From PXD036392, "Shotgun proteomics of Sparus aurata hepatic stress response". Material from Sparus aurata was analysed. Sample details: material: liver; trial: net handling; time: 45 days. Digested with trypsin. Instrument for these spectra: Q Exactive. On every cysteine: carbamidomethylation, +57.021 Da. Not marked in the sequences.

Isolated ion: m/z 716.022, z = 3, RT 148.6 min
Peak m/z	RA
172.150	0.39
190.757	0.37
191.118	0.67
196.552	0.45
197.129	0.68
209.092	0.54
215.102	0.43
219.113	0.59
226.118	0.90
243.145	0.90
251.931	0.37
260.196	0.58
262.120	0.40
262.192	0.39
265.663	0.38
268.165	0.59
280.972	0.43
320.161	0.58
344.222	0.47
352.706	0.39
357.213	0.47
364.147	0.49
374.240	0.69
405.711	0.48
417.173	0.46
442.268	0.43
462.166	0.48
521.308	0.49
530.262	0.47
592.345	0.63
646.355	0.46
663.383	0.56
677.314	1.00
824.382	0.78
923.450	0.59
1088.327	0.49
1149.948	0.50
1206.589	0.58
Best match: ITAFEDFVQSMDVAAFNKI
Certainty: fairly confident
Mods: none
Calculated mass: 2145.0452 Da
Explained intensity: 45%
Backbone bonds with an ion: 8 of 18
Neutral mass: 2145.044 Da
Residues whose order the peaks leave open: I1-D6, Q9-V13, K18-I19
Assigned peaks: y2 +KI 260.196 | y3 +N 374.240 | y4 +F 521.308 | y5 +A 592.345 | y6 +A 663.383 | b6 677.314 | b7 +F 824.382 | b8 +V 923.450 | y3-NH3 357.213 | y6-NH3 646.355 | y11-NH3 1206.589 | b2-H2O 197.129 | b3-H2O 268.165 | int TAF 320.161 | int QSMD 462.166